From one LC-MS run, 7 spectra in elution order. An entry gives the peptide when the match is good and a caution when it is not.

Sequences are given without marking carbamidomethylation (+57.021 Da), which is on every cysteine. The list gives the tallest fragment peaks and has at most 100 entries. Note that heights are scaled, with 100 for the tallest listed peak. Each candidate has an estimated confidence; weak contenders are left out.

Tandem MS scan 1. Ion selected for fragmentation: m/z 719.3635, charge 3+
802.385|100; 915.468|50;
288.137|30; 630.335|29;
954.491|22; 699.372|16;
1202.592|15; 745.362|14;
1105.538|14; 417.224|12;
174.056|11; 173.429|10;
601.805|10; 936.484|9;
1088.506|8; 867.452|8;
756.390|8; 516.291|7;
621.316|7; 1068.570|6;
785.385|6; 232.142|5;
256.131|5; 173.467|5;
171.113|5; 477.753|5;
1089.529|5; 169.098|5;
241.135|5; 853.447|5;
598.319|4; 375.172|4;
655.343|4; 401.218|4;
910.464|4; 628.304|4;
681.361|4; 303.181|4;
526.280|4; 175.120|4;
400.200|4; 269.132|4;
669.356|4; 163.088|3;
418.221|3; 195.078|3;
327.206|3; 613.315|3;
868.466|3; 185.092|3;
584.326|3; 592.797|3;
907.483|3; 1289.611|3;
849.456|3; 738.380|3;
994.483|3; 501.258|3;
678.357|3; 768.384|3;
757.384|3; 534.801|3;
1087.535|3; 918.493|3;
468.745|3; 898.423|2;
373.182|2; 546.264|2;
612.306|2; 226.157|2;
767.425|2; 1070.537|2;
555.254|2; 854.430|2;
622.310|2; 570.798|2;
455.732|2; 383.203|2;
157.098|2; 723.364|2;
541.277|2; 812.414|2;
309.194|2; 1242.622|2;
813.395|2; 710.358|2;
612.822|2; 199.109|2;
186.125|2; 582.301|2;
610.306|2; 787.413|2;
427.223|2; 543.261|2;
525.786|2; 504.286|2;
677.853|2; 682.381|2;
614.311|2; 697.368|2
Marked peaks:
157.098	int. SP-CO
169.098	int. PA
171.113	a2
175.120	y1
185.092	int. SP
199.109	b2
226.157	int. PK
232.142	y2
256.131	int. PAS
288.137	int. PW[Trp->Kynurenin]
303.181	y3
309.194	b3-H2O
327.206	b3
373.182	y7(2+)
400.200	y4-NH3
401.218	int. PW[Trp->Kynurenin]L
417.224	y4
468.745	b9-H2O(2+)
477.753	b9(2+)
516.291	y5
526.280	b10(2+)
543.261	int. PASPW[Trp->Kynurenin]
592.797	y11-H2O(2+)
598.319	int. PKKED
601.805	y11(2+)
612.306	b11-H2O(2+)
613.315	y6-NH3
621.316	b11(2+)
630.335	y6
669.356	b12-NH3(2+)
677.853	b12(2+)
678.357	b12(2+) M+1
681.361	b6-H2O
697.368	b13-H2O(2+)
699.372	b6
745.362	y7
802.385	y8
849.456	b8-H2O
867.452	b8
898.423	y9-NH3
915.468	y9
936.484	b9-H2O
954.491	b9
1087.535	y10-H2O
1088.506	y10-NH3
1105.538	y10
1202.592	y11
1289.611	y12
Best candidate: TPKKEDPASPW[Trp->Kynurenin]LGDNVNAGR
Chance of being right: 90%
Other possibilities: none found
Precursor error: +1.3 ppm
Intensity explained: 73%
Protein: Major outer membrane protein (HMPREF0397_1003, D5RCR8)

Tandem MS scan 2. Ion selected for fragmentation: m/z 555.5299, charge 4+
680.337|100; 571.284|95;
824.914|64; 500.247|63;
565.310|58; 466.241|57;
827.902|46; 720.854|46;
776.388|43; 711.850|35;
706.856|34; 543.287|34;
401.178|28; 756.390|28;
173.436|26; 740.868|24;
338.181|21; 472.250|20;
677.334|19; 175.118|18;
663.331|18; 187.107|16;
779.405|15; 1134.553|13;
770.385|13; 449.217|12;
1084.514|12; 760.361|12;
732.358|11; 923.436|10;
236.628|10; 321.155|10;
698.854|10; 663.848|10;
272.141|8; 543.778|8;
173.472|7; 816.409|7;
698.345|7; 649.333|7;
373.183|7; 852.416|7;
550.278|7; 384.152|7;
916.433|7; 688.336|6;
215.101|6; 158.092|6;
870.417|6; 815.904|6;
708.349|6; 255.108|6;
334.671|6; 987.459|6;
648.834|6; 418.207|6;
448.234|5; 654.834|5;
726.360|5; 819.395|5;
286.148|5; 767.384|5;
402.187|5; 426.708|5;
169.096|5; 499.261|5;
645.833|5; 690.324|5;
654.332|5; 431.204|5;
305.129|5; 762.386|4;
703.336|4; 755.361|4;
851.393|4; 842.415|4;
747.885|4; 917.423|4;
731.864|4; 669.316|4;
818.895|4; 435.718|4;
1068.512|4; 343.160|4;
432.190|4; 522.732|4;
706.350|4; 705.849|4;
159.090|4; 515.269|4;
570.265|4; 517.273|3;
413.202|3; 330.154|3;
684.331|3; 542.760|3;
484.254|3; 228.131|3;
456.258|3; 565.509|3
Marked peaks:
158.092	y1-NH3
159.090	imm. W
169.096	int. AP
175.118	y1
187.107	int. SV
215.101	int. VD
255.108	b2-NH3
286.148	b5(2+)
321.155	y2-NH3
334.671	b6(2+)
338.181	y2
343.160	int. DVQ
373.183	a3
384.152	b3-NH3
401.178	b3
448.234	y3-H2O
449.217	y3-NH3
456.258	int. REVA
466.241	y3
472.250	a4
500.247	b4
515.269	int. PAW[Trp->Kynurenin]R
543.287	a5
550.278	y14(3+)
565.310	y4
571.284	b5
645.833	y11(2+)
648.834	b11(2+)
649.333	b11(2+) M+1
677.334	b12(2+)
680.337	y5
711.850	b13-H2O(2+)
720.854	b13(2+)
731.864	y12-H2O(2+)
732.358	y12-NH3(2+)
740.868	y12(2+)
762.386	y6-NH3
767.384	y13-H2O(2+)
770.385	b14(2+)
776.388	y13(2+)
779.405	y6
815.904	y14-H2O(2+)
816.409	y14-NH3(2+)
818.895	b15-H2O(2+)
819.395	b15-NH3(2+)
824.914	y14(2+)
827.902	b15(2+)
1068.512	b9-NH3
1134.553	y10
Best candidate: DREVAPAW[Trp->Kynurenin]RPNGSVDVQYR
Chance of being right: 90%
Other possibilities: none found
Precursor error: +1.2 ppm
Intensity explained: 73%
Protein: Major outer membrane protein (HMPREF0397_1003, D5RCR8)

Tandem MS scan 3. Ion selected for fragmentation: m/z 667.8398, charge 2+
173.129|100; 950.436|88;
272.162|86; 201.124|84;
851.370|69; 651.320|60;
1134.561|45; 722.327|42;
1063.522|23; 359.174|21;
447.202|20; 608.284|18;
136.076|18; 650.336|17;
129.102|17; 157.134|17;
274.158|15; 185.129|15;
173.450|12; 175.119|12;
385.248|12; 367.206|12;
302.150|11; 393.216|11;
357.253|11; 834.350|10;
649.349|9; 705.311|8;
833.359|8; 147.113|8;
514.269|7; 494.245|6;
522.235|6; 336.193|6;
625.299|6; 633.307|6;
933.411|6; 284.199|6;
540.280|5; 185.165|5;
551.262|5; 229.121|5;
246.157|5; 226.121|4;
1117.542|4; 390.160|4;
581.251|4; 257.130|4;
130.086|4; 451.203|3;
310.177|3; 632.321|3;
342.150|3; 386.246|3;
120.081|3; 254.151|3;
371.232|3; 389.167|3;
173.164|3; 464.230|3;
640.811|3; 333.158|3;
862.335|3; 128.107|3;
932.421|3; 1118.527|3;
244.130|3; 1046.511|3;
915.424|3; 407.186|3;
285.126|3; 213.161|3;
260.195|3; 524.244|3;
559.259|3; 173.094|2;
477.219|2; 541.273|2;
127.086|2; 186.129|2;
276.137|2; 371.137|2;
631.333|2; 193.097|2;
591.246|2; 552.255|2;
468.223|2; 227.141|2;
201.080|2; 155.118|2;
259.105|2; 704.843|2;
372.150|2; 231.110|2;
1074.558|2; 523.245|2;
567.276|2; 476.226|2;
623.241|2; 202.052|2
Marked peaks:
157.134	int. AI-CO
173.129	a2
175.119	y1
185.129	int. AI
185.165	int. IV-CO
201.124	b2
213.161	int. IV
229.121	int. VE
246.157	y2
254.151	b3-H2O
259.105	int. NGS
272.162	b3
284.199	int. VAI
357.253	a4
385.248	b4
447.202	y3-NH3
464.230	y3
551.262	y4
608.284	y5
722.327	y6
833.359	y7-H2O
834.350	y7-NH3
851.370	y7
932.421	y8-H2O
933.411	y8-NH3
950.436	y8
1046.511	y9-NH3
1063.522	y9
1117.542	y10-NH3
1134.561	y10
Best candidate: TVAIVENGSW[Dioxidation]AR
Chance of being right: 90%
Other possibilities: none found
Precursor error: +1.8 ppm
Intensity explained: 64%
Protein: Metallo-beta-lactamase domain protein (HMPREF0397_1186, D5RDA1)

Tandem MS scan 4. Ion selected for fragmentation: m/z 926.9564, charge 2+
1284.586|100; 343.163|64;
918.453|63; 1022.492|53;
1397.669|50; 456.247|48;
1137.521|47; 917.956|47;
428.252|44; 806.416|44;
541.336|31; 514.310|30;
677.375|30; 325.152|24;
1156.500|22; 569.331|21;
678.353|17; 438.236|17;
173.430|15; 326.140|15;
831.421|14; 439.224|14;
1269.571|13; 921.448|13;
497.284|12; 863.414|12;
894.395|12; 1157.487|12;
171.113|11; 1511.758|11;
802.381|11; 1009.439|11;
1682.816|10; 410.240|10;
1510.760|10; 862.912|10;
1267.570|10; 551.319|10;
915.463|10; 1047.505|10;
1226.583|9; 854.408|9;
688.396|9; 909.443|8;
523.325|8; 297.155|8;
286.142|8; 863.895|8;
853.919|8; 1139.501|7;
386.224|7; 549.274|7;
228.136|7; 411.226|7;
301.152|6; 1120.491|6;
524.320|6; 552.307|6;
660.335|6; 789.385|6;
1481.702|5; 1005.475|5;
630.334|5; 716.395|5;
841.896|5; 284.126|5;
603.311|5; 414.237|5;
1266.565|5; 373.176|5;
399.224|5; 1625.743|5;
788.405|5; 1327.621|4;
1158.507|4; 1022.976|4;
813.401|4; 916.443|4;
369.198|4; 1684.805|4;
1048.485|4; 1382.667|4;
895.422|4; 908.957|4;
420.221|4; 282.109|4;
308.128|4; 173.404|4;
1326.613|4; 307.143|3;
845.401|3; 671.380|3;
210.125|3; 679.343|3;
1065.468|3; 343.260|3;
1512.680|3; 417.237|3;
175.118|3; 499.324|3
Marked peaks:
171.113	b1
210.125	b2-H2O
228.136	b2
286.142	int. GDI
325.152	b3-H2O
326.140	b3-NH3
343.163	b3
399.224	int. GDII
428.252	a4
438.236	b4-H2O
439.224	b4-NH3
456.247	b4
497.284	y4-NH3
514.310	y4
541.336	a5
551.319	b5-H2O
552.307	b5-NH3
569.331	b5
677.375	y5
716.395	b6
788.405	y6-H2O
789.385	y6-NH3
806.416	y6
813.401	y13(2+)
831.421	b7
841.896	y14(2+)
845.401	b14-NH3(2+)
853.919	b14(2+)
915.463	b8-NH3
917.956	p-H2O(2+)
918.453	p-NH3(2+)
921.448	y7
1005.475	y8-NH3
1022.492	y8
1047.505	b9
1120.491	y9-NH3
1137.521	y9
1266.565	y10-H2O
1267.570	y10-NH3
1284.586	y10
1397.669	y11
1510.760	y12
1511.758	y12 M+1
1682.816	y14
Best candidate: [Acetyl]-KGDIIFDTDEYPNRK
Chance of being right: 90%
Other possibilities: none found
Precursor error: -1.1 ppm
Intensity explained: 72%
Protein: Acetyl-CoA C-acetyltransferase (atoB, D5RE94)

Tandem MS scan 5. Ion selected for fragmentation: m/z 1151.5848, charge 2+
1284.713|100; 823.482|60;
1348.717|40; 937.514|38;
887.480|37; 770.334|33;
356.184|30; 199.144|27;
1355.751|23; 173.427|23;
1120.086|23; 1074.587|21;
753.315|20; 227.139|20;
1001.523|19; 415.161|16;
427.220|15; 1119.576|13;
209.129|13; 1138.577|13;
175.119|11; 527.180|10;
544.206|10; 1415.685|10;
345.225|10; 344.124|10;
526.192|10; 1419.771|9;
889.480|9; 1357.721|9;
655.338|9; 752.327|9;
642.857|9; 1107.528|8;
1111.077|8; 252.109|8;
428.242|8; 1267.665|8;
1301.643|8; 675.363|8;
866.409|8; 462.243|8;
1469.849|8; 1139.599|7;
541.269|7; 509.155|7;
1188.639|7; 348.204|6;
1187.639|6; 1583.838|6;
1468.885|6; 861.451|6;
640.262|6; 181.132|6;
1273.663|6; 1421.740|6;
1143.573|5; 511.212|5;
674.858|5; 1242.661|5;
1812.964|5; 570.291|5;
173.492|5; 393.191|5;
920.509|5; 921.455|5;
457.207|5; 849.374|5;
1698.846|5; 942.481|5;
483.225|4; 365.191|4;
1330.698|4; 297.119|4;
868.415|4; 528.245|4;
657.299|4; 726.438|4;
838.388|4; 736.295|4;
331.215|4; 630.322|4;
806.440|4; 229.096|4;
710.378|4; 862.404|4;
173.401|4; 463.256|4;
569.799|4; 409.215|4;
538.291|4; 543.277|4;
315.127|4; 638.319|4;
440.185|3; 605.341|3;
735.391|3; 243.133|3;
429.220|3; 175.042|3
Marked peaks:
175.119	y1
199.144	a2
209.129	b2-H2O
227.139	b2
344.124	int. NND
345.225	y3
348.204	int. PLH
356.184	b3
365.191	int. LHN
409.215	b4-H2O
415.161	int. ANND
427.220	b4
457.207	int. NNDL
541.269	b5
569.799	y10(2+)
605.341	y5
674.858	y12(2+)
675.363	y12(2+) M+1
710.378	y13(2+)
752.327	b7-H2O
753.315	b7-NH3
770.334	b7
823.482	y8-CH4SO
887.480	y8
1001.523	y9
1074.587	y10-CH4SO
1138.577	y10
1273.663	a12
1284.713	y12-CH4SO
1301.643	b12
1348.717	y12
1355.751	y13-CH4SO
1415.685	b13
1419.771	y13
Best candidate: [Acetyl]-AIEANNDLAPLHNPANLM[Oxidation]GIR
Chance of being right: 90%
Other possibilities: none found
Precursor error: +0.6 ppm
Intensity explained: 58%
Protein: Acetate kinase (ackA, Q8RED7)

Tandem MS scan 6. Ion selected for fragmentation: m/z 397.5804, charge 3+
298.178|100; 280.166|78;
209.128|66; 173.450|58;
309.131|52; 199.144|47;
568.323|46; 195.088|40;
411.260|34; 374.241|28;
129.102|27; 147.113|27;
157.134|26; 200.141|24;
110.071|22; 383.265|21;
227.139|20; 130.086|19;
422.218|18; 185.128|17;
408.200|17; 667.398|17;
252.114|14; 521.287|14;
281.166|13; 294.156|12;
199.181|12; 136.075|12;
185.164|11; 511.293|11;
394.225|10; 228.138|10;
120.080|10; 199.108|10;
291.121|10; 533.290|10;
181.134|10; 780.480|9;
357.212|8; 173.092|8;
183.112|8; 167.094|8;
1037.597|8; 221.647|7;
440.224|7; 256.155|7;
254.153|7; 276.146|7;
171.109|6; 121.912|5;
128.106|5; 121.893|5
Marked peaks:
110.071	imm. H
129.102	y1-H2O
130.086	y1-NH3
147.113	y1
157.134	int. AL-CO
167.094	int. GH-CO
173.092	int. TA
185.128	int. AL
195.088	int. GH
199.144	a2
209.128	b2-H2O
227.139	b2
256.155	y4(2+)
276.146	y5-NH3(2+)
280.166	b3-H2O
294.156	int. VGH
298.178	b3
309.131	int. GHN
357.212	y3-NH3
374.241	y3
383.265	a4
408.200	int. VGHN
411.260	b4
422.218	int. GHNI
511.293	y4
568.323	y5
667.398	y6
780.480	y7
Best candidate: [Delta:H(2)C(2)]-VTALLVGHNIK
Chance of being right: 90%
Other possibilities: none found
Precursor error: +0.9 ppm
Intensity explained: 74%
Protein: Electron transfer flavoprotein FAD-binding domain protein (etfA, D5RDU7)

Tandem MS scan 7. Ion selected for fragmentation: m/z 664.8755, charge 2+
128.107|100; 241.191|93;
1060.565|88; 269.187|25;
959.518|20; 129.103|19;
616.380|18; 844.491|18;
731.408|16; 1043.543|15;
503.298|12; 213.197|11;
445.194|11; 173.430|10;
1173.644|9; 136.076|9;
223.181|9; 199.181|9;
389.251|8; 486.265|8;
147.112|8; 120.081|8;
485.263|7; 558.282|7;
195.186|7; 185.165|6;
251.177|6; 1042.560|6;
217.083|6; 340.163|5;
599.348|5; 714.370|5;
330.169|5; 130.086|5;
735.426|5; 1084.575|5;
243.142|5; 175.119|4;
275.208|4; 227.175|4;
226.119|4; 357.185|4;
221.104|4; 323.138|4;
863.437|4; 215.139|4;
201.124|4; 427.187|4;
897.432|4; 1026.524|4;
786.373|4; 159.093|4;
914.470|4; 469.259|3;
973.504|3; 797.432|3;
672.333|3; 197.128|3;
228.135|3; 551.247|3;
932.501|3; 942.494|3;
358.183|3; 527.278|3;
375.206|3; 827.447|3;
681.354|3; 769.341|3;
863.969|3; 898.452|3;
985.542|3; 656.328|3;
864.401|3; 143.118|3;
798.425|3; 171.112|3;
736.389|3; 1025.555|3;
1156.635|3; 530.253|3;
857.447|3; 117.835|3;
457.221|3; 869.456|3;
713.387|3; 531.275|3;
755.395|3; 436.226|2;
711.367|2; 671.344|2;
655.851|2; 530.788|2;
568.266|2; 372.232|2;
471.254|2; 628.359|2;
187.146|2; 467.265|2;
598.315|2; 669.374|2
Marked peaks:
128.107	a1
129.103	y1-H2O
130.086	y1-NH3
147.112	y1
187.146	int. IT-CO
197.128	int. IT-H2O
215.139	int. IT
217.083	int. TD
228.135	int. LN
241.191	a2
251.177	b2-H2O
269.187	b2
275.208	y2
330.169	int. ITD
389.251	y3
445.194	int. TDLD
471.254	y8-H2O(2+)
485.263	b4
486.265	y4-NH3
503.298	y4
530.788	y9(2+)
599.348	y5-NH3
616.380	y5
713.387	y6-H2O
731.408	y6
844.491	y7
942.494	y8-NH3
959.518	y8
1042.560	y9-H2O
1043.543	y9-NH3
1060.565	y9
1156.635	y10-NH3
1173.644	y10
Best candidate: [Acetyl]-IITDLDLNNKK
Chance of being right: 45%
Other possibilities: [Acetyl]-LITDLDLNNKK (45%)
The I/L forms fit the peaks equally well.

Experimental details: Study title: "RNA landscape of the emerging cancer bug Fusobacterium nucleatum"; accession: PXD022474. Organism(s): Fusobacterium nucleatum subsp. nucleatum ATCC 23726. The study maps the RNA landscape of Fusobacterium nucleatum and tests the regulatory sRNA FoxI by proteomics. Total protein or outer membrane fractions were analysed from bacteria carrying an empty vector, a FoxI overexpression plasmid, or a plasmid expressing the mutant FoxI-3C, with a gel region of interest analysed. The sample: strain: ATCC 23726. Digestion enzyme: trypsin. Acquired on Orbitrap Fusion with HCD.